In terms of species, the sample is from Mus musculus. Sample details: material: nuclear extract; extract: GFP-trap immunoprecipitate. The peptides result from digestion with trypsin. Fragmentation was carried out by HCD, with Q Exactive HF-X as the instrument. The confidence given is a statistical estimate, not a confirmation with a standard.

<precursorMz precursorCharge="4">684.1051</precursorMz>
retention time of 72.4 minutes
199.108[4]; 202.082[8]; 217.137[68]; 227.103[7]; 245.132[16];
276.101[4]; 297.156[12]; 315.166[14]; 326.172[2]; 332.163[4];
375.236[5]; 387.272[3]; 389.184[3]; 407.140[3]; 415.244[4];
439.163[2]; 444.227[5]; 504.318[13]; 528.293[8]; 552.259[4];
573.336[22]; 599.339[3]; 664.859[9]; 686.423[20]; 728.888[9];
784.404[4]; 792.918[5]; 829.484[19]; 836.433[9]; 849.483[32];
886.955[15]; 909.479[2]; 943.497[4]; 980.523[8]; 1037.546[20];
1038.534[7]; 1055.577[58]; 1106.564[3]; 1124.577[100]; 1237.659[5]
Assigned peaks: {"375.236": "y3", "599.339": "y10²⁺", "664.859": "y11²⁺", "728.888": "y12²⁺", "792.918": "y13²⁺", "836.433": "y14²⁺", "886.955": "y15²⁺", "943.497": "y16²⁺", "784.404": "y13-NH3²⁺", "326.172": "b3-NH3"}
Best hit: QTILNDYITSQQMQVNLRPDVTR 90%
Mods: none
Monoisotopic mass: 2732.3916 Da
Precursor mass error: -0.1 ppm
Intensity explained: 12%
Cleavages seen: 8 of 22
From protein: Nuclear receptor corepressor 1 (Ncor1, Q60974)
Residues: 1617-1639
Neutral mass: 2732.391 Da